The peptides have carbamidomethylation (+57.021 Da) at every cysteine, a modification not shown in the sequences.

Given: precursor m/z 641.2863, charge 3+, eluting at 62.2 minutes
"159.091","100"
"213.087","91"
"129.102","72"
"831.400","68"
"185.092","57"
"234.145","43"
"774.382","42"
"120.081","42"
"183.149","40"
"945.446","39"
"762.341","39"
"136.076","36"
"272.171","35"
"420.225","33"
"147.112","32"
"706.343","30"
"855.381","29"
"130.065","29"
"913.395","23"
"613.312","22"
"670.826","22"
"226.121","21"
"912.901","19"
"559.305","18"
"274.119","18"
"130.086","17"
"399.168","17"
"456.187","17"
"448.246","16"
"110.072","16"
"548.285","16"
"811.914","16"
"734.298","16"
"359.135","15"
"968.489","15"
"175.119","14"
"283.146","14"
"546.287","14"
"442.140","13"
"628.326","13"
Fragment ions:
- 147.112: y1 +K
- 234.145: y2 +S
- 420.225: y3 +W
- 548.285: y4 +Q
- 774.382: y6 +PE
- 831.400: y7 +G
- 945.446: y8 +N
- 762.341: y13++
- 855.381: y14++ +W
- 912.901: y15++ +D
- 213.087: b2 +PD
- 399.168: b3 +W
- 456.187: b4 +G
- 129.102: y1-H2O
- 130.086: y1-NH3
- 185.092: a2
- 274.119: int. WS
- 359.135: int. DWG
- 136.076: imm. Y
- 159.091: imm. W
- 913.395: y15++ isotope
Interpretation: PDWGYDDKNGPEQWSK
Estimated probability: 99%
Other possibilities: -
Mods: none
Calculated mass: 1920.8279 Da
Precursor mass error: +4.8 ppm
Explained intensity: 67%
Bonds covered: 11 of 15
Protein: Carbonic anhydrase 1 (CA1, P00915)
Protein positions: 4-19
Precursor neutral mass: 1920.837 Da
Peptide ends: one end was not made by the enzyme
Residues the ladder does not order: Y5-K8, P11-E12

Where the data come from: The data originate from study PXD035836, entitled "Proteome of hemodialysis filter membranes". The sample was prepared from Homo sapiens. Protein digestion was performed with trypsin. Which fragmentation method? HCD.